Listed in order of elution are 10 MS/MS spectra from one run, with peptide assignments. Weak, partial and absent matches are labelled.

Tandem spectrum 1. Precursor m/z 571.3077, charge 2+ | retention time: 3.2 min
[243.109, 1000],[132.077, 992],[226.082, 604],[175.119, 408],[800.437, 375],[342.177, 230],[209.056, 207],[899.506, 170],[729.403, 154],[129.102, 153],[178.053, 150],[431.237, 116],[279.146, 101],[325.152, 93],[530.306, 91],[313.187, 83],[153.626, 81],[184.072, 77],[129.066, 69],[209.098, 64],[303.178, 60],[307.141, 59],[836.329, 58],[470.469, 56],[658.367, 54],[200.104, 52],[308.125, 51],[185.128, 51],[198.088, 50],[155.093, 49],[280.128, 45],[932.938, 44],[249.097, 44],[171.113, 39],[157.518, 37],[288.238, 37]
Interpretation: NQVAAQVQQR
Est. probability: 99%
Other candidates: none in contention
Peak annotations: {"175.119": "y1", "303.178": "y2", "431.237": "y3", "530.306": "y4", "658.367": "y5", "729.403": "y6", "800.437": "y7", "899.506": "y8", "243.109": "b2", "342.177": "b3", "226.082": "b2-NH3", "325.152": "b3-NH3", "171.113": "internal-VA", "200.104": "internal-AQ"}

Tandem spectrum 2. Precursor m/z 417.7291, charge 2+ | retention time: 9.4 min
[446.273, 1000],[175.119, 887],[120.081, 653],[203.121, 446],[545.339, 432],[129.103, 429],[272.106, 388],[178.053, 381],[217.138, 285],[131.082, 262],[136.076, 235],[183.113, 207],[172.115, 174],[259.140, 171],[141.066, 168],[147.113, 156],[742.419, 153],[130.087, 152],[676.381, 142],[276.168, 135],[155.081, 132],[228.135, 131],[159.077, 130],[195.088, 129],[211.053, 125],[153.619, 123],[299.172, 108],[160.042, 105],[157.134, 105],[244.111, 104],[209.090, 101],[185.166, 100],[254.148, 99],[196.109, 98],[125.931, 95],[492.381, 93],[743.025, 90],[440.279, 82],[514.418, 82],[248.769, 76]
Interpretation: GTMVGLTR
Est. probability: 99%
Other candidates: none in contention
Peak annotations: {"175.119": "y1", "276.168": "y2", "446.273": "y4", "545.339": "y5", "676.381": "y6", "159.077": "b2", "259.140": "y2-NH3", "141.066": "b2-H2O", "272.106": "b3-H2O", "131.082": "a2"}

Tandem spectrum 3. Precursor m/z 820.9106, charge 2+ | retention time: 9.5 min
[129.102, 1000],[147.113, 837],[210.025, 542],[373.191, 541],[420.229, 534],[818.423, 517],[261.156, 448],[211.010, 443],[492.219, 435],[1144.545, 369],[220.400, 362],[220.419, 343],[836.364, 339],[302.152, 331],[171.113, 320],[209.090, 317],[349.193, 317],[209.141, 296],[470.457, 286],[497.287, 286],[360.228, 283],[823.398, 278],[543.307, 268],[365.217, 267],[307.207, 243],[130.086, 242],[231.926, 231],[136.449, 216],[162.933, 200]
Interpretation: GRYDVINPNDHVNK
Est. probability: 90%
Other candidates: none in contention
Peak annotations: {"147.113": "y1", "261.156": "y2", "360.228": "y3", "497.287": "y4", "823.398": "y7", "492.219": "b4", "818.423": "b7", "1144.545": "b10", "129.102": "y1-H2O", "130.086": "y1-NH3", "349.193": "a3"}

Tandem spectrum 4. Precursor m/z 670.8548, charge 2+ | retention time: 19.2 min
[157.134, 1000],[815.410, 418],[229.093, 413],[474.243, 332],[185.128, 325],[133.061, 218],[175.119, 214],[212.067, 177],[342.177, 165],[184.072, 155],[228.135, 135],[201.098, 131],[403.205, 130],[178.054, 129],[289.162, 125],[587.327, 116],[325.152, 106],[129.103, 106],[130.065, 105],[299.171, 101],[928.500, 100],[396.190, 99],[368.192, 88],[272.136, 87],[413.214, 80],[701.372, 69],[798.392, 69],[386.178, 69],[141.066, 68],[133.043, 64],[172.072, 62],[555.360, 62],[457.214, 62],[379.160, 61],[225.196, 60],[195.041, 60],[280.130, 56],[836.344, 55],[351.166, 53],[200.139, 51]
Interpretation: AINNINNLANNR
Est. probability: 99%
Other candidates: none in contention
Peak annotations: {"175.119": "y1", "289.162": "y2", "403.205": "y3", "474.243": "y4", "587.327": "y5", "701.372": "y6", "815.410": "y7", "928.500": "y8", "185.128": "b2", "299.171": "b3", "413.214": "b4", "272.136": "y2-NH3", "386.178": "y3-NH3", "457.214": "y4-NH3", "798.392": "y7-NH3", "396.190": "b4-NH3", "157.134": "a2", "200.139": "internal-IN-CO", "201.098": "internal-NN-CO", "228.135": "internal-IN", "229.093": "internal-NN", "342.177": "internal-INN"}

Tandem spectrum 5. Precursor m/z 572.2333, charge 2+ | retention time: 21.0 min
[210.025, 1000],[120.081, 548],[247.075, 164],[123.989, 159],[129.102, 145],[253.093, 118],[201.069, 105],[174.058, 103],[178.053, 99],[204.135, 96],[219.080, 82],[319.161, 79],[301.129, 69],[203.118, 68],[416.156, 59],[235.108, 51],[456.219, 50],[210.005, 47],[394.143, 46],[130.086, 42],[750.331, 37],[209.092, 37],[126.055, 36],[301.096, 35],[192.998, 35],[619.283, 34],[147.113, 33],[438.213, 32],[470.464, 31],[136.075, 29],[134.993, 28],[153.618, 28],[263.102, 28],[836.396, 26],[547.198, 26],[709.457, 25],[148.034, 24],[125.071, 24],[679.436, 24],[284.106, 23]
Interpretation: MDFMYHDGK
Est. probability: 99%
Other candidates: none in contention
Peak annotations: {"147.113": "y1", "204.135": "y2", "319.161": "y3", "456.219": "y4", "619.283": "y5", "247.075": "b2", "394.143": "b3", "129.102": "y1-H2O", "130.086": "y1-NH3", "438.213": "y4-H2O", "219.080": "a2", "416.156": "internal-YHD", "547.198": "internal-MYHD", "120.081": "immonium F", "136.075": "immonium Y"}

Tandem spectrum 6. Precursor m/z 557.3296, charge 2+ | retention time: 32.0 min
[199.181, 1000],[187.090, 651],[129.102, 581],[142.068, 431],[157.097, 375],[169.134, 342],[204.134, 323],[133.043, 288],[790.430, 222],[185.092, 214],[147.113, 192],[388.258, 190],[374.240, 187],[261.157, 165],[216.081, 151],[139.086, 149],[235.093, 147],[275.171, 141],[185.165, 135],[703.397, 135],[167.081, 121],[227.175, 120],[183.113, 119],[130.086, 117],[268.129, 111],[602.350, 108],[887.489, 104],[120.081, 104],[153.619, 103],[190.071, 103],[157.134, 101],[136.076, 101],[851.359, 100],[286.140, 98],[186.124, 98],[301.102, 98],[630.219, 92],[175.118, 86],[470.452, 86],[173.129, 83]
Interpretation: LIPSTVELGGK
Est. probability: 99%
Other candidates: none in contention
Peak annotations: {"147.113": "y1", "204.134": "y2", "261.157": "y3", "374.240": "y4", "602.350": "y6", "703.397": "y7", "790.430": "y8", "887.489": "y9", "227.175": "b2", "129.102": "y1-H2O", "130.086": "y1-NH3", "186.124": "y2-H2O", "199.181": "a2", "268.129": "internal-PST-H2O", "286.140": "internal-PST"}

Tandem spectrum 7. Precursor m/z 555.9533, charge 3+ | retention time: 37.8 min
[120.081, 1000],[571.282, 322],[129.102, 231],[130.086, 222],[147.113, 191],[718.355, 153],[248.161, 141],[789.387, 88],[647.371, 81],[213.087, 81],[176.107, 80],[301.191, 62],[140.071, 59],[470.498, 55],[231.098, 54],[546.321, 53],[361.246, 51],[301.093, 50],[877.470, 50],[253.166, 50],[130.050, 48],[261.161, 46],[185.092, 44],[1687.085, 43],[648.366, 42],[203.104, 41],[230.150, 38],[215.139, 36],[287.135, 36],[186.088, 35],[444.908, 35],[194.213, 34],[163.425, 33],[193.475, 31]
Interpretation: IRDADFATETANLTK
Est. probability: 99%
Other candidates: none in contention
Peak annotations: {"147.113": "y1", "248.161": "y2", "361.246": "y3", "546.321": "y5", "647.371": "y6", "877.470": "y8", "571.282": "b5", "718.355": "b6", "789.387": "b7", "129.102": "y1-H2O", "130.086": "y1-NH3", "230.150": "y2-H2O", "253.166": "b2-NH3", "186.088": "internal-AN", "203.104": "internal-TE-CO", "213.087": "internal-TE-H2O", "215.139": "internal-LT", "231.098": "internal-TE", "287.135": "internal-TAN", "120.081": "immonium F"}

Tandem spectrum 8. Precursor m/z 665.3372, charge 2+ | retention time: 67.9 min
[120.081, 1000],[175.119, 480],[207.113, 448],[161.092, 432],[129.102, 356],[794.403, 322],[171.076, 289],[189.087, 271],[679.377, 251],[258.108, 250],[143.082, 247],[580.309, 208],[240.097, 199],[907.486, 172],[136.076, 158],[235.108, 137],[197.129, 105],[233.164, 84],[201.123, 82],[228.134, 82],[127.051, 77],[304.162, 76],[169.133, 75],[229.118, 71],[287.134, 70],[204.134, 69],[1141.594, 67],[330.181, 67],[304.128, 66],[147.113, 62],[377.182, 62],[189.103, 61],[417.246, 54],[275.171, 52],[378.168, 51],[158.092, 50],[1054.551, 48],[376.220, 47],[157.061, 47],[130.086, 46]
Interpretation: TSSFLDVYIER
Est. probability: 99%
Other candidates: none in contention
Peak annotations: {"175.119": "y1", "304.162": "y2", "417.246": "y3", "580.309": "y4", "679.377": "y5", "794.403": "y6", "907.486": "y7", "1054.551": "y8", "1141.594": "y9", "189.087": "b2", "158.092": "y1-NH3", "287.134": "y2-NH3", "171.076": "b2-H2O", "258.108": "b3-H2O", "161.092": "a2", "201.123": "internal-LD-CO", "207.113": "internal-SF-CO", "229.118": "internal-LD", "235.108": "internal-SF", "376.220": "internal-VYI", "378.168": "internal-DVY", "120.081": "immonium F", "136.076": "immonium Y"}

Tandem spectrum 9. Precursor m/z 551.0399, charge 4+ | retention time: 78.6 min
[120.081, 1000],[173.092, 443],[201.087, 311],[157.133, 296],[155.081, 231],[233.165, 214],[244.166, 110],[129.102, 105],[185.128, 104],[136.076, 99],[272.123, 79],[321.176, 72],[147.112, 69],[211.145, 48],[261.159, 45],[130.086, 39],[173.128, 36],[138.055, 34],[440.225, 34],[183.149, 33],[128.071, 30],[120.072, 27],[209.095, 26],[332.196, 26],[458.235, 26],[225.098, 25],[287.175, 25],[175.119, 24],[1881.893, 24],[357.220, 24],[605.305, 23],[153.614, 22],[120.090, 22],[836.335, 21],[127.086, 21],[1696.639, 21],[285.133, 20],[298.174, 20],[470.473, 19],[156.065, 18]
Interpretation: AEALFLSIRPYTAYFHSSK
Est. probability: 90%
Other candidates: none in contention
Peak annotations: {"147.112": "y1", "321.176": "y3", "458.235": "y4", "605.305": "y5", "201.087": "b2", "272.123": "b3", "129.102": "y1-H2O", "130.086": "y1-NH3", "440.225": "y4-H2O", "173.092": "a2", "157.133": "internal-AL-CO", "185.128": "internal-AL", "225.098": "internal-HS", "233.165": "internal-LF-CO", "261.159": "internal-LF", "285.133": "internal-FH", "332.196": "internal-ALF", "120.081": "immonium F", "136.076": "immonium Y"}

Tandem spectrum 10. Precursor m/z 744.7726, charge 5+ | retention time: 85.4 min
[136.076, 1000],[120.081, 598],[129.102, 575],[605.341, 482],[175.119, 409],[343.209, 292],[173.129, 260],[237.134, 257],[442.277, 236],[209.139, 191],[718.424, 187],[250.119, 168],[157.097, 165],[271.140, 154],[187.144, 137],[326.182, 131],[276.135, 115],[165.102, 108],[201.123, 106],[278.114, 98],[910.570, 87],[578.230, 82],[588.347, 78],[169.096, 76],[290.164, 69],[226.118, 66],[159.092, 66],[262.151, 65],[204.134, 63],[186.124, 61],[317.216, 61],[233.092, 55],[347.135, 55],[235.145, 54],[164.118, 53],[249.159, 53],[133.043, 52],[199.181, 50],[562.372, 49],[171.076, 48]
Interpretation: HVAHDFEDPLLWGHNRVEGAQEYTSLLYVPAR
Est. probability: 60%
Other candidates: none in contention
Peak annotations: {"175.119": "y1", "343.209": "y3", "442.277": "y4", "605.341": "y5", "718.424": "y6", "237.134": "b2", "326.182": "y3-NH3", "290.164": "b3-H2O", "209.139": "a2", "169.096": "internal-PA", "173.129": "internal-SL-CO", "201.123": "internal-SL", "120.081": "immonium F", "136.076": "immonium Y", "159.092": "immonium W"}

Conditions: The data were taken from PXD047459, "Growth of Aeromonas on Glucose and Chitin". Species in the dataset: Aeromonas bestiarum and Aeromonas rivuli. Two Aeromonas strains found in drinking water distribution systems were grown in biological triplicate shake flasks on M9 minimal medium with either glucose or amorphous chitin as the sole carbon (and, for chitin, nitrogen) source. Cell pellets and culture supernatants (secretome) were harvested at the growth plateau and analysed by label-free quantitative shotgun proteomics. The aim was to find the enzymes, transporters and pathways used to degrade and use chitin. Sample details: strain: DSM 13956; material: culture supernatant (secretome); medium: M9 minimal medium with amorphous chitin 0.5 g/L. The digesting enzyme was trypsin. Instrument = Q Exactive HF; fragmentation = HCD.